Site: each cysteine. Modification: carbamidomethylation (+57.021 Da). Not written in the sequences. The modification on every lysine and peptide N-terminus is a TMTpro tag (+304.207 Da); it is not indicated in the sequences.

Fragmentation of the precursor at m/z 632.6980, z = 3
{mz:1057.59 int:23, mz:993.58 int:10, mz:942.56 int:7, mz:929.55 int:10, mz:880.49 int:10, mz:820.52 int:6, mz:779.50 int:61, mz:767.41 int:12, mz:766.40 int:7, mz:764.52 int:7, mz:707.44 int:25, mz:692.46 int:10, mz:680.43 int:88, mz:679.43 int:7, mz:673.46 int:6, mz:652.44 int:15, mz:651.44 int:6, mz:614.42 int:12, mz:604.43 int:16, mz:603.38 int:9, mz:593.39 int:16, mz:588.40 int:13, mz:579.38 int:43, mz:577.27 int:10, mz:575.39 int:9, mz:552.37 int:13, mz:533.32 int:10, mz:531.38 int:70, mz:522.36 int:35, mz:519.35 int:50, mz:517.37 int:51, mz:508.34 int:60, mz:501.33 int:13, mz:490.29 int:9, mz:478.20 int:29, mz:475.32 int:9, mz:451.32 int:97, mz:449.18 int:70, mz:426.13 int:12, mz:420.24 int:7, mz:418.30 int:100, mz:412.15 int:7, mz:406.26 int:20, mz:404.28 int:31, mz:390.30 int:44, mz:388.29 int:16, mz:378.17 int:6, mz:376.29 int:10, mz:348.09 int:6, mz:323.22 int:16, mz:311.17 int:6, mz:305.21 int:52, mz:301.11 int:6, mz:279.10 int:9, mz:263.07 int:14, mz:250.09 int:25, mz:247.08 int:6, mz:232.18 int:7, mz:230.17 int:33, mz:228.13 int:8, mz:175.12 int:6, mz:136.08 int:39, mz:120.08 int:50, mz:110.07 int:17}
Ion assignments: 451.32 y1 +K | 508.34 y2 +G | 579.38 y3 +A | 692.46 y4 +L | 404.28 b1 +V | 517.37 b2 +L | 680.43 b3 +Y | 779.50 b4 +V | 942.56 b5 +Y | 1057.59 b6 +D | 376.29 a1 | 652.44 a3 | 378.17 internal VYD | 426.13 internal YDM(ox) | 136.08 immonium Y | 305.21 intact tag
Peptide call: VLYVYDM(ox)LAGK (99%)
Modifications: oxidation on M7 | Calculated monoisotopic mass: 1895.0724 Da | Order taken from the database: none

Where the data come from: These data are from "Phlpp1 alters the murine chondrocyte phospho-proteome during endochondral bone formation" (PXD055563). Sample source (organism): Mus musculus. Sample conditions: material: chondrocytes; extract: total protein (unenriched); fraction: 06. Proteolysis was carried out with trypsin. Spectra were acquired on Orbitrap Fusion Lumos.